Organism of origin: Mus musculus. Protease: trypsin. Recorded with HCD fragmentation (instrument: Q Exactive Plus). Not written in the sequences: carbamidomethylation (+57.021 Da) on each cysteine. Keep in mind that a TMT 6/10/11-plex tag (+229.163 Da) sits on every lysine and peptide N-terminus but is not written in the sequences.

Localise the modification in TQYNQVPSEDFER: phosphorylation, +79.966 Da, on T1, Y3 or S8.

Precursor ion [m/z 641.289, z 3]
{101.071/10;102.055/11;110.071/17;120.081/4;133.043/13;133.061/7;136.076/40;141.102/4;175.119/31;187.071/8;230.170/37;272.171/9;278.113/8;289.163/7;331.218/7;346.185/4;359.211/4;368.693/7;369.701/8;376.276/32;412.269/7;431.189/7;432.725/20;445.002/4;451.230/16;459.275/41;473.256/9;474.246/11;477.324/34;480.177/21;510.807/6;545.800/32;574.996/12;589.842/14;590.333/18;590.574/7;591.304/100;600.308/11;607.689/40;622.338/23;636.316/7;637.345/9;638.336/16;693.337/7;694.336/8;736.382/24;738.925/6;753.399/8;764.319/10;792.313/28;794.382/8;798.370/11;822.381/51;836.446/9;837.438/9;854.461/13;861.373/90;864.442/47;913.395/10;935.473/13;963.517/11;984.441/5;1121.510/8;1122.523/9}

The position is S8, as in TQYNQVPS(ph)EDFER. b3 at 622.338, b4 at 736.382 and b5 at 864.442 will fit S8 but will not fit Y3. A modification at S8 accounts for b2 at 459.275, b4 at 736.382 and b5 at 864.442, whereas one at T1 does not.

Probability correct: 0.99
Matched peaks: y1 175.119, y3 451.230, y7^2+ 480.177, b1 331.218, b2 459.275, b3 622.338, b4 736.382, b5 864.442, b6 963.517, y6-98 764.319, y7-98 861.373, y7-98^2+ 431.189, a5 836.446, imm(Q) 101.071, imm(E) 102.055, imm(F) 120.081, imm(Y) 136.076, tag ion 230.170